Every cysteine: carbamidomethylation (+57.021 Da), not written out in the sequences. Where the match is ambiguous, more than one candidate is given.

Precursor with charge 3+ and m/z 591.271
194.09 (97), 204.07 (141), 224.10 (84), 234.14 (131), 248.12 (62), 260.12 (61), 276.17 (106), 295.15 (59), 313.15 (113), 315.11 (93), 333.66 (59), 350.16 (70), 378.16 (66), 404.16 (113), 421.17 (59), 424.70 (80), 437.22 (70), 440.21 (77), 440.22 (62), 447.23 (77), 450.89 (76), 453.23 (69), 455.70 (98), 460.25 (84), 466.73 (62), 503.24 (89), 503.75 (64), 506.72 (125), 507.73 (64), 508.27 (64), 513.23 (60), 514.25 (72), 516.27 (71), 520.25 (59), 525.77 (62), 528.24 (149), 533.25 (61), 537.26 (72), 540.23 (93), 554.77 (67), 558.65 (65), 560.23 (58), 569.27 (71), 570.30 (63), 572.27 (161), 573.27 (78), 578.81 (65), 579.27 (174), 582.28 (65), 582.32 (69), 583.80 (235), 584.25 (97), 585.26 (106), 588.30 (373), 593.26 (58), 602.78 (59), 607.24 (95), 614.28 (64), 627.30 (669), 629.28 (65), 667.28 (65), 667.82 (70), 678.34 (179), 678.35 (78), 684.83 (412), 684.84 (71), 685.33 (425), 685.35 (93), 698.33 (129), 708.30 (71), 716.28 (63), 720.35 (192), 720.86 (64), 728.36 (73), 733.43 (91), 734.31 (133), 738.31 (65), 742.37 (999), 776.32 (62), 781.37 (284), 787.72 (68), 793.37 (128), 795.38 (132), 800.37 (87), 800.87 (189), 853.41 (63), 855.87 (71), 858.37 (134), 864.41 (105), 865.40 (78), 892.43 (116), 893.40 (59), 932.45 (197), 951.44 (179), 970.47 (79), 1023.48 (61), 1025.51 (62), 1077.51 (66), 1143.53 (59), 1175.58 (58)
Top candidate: none found
Precursor neutral mass: 1770.791 Da

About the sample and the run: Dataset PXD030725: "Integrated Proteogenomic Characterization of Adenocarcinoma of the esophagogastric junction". The sample was obtained from Homo sapiens. Digestion of the proteins employed trypsin. The peptides were measured on autoflex.